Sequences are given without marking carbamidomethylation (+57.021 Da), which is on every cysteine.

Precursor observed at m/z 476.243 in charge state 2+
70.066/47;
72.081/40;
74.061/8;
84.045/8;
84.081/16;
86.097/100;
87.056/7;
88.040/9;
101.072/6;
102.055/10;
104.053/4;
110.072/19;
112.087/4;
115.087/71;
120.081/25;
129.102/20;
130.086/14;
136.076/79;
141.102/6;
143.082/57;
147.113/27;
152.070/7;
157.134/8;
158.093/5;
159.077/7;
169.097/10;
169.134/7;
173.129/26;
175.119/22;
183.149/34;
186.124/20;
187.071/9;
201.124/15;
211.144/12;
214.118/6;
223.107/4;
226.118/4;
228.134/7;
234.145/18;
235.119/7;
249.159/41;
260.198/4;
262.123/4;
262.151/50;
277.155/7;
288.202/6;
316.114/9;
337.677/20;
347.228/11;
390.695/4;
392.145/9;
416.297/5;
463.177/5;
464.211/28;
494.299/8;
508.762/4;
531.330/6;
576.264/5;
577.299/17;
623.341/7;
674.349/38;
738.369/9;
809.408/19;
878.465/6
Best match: AAADEFLSK
Certainty: almost certain
Next best: nothing close
Mods: none
Formula: C42H66N10O15
Explained intensity: 42%
Cleavages seen: 7 of 8
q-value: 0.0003
Residues the ladder does not order: none
Explained peaks: 147.113 -> y1, 234.145 -> y2, 347.228 -> y3, 494.299 -> y4, 623.341 -> y5, 738.369 -> y6, 809.408 -> y7, 143.082 -> b2, 214.118 -> b3, 129.102 -> y1-H2O, 130.086 -> y1-NH3, 115.087 -> a2, 186.124 -> a3, 316.114 -> int. ADE, 392.145 -> int. DEF, 84.045 -> immonium E-H2O, 84.081 -> immonium K-NH3, 86.097 -> immonium L/I, 88.040 -> immonium D, 102.055 -> immonium E, 120.081 -> immonium F

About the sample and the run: Species listed for the study: Caenorhabditis elegans and Homo sapiens. Digest: trypsin. The mass spectrometer used was Q Exactive HF, with HCD as the fragmentation method.